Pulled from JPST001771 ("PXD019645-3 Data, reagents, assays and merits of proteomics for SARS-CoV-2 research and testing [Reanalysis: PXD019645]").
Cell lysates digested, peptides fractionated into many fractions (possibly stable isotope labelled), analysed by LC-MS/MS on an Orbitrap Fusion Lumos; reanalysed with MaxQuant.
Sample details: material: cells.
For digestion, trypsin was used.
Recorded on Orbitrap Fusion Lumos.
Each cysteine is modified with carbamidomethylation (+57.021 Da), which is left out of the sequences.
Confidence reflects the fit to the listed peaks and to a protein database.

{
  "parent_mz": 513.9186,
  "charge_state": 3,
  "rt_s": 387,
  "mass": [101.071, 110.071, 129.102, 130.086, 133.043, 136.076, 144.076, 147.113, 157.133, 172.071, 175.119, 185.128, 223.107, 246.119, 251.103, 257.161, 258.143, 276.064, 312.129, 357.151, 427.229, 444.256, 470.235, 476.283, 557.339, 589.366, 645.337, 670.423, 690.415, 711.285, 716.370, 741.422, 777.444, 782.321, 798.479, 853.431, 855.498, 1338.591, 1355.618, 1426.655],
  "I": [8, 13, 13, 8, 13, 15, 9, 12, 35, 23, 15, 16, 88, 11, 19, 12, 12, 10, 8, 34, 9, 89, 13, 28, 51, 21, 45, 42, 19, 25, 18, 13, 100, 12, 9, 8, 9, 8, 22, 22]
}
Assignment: LACDLNHAPCIQK
Confidence in the match: 0.99
Modified residues: only the fixed ones
Molecular formula: C64H106N20O20S2
Measured neutral mass: 1538.734 Da
Fragment ions: {"imm(Q)": 101.07, "imm(H)": 110.07, "y1-H2O": 129.10, "y1-NH3": 130.09, "imm(C(cam))": 133.04, "y1": 147.11, "a2": 157.13, "b2": 185.13, "y2-H2O": 257.16, "y2-NH3": 258.14, "y5": 645.34, "y6": 716.37, "y7": 853.43, "y11-NH3": 1338.59, "y11": 1355.62, "y12": 1426.66}
Further peaks fit a co-eluting peptide: SYSTLTTVR (2+, m/z 514.27): y1 175.12, b2 251.10, y4 476.28, y5 589.37, y6 690.42, y7 777.44